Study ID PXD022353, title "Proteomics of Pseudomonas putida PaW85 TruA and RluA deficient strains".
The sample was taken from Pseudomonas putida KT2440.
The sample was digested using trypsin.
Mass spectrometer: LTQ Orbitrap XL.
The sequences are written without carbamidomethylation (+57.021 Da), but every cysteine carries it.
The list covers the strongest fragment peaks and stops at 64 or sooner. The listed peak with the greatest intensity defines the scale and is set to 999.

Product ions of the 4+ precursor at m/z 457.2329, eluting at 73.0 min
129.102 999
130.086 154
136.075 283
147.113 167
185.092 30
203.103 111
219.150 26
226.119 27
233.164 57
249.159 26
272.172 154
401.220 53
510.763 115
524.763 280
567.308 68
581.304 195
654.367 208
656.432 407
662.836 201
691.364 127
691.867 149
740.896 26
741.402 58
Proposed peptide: KLASSETHGHIYLADPS
Assignment confidence: 90%
Monoisotopic mass: 1824.9006 Da | Backbone bonds with an ion: 4 of 16 | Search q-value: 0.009 | Organism: Pseudomonas putida | Order not fixed by the main ion series: K1-H10, L13-D15, P16-S17
Interpreted peaks: 136.075: imm. Y | 524.763: b(10)(2+) | 662.836: b(12)(2+) | 581.304: b(11)(2+) | 203.103: y(2) | 185.092: y(2)-H2O